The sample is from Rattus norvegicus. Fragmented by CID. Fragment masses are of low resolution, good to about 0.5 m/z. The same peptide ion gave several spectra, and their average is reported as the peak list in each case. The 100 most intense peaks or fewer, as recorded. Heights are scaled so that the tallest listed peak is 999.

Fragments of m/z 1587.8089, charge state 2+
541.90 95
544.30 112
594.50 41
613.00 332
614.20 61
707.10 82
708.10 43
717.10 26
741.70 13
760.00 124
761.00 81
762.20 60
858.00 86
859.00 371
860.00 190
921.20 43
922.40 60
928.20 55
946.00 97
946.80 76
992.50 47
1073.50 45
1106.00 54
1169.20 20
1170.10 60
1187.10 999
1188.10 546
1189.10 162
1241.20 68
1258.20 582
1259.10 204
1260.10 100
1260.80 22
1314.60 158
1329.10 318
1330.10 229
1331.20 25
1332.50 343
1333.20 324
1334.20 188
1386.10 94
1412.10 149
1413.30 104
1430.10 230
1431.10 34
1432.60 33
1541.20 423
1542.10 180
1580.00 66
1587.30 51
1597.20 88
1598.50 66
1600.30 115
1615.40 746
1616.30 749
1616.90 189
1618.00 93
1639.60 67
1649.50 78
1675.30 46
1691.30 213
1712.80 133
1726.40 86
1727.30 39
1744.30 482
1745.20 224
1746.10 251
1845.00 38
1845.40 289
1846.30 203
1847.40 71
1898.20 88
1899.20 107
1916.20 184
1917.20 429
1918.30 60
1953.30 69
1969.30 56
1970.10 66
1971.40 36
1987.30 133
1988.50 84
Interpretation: [Acetyl]-SLVAEAFVSQIAATEPWPENATLYQQLR (0.99)
Calculated monoisotopic mass: 3173.6033 Da
Assignments:
- 544.30: y4
- 1917.20: y16
- 1971.40: y17-NH3
- 1918.30: y16 13C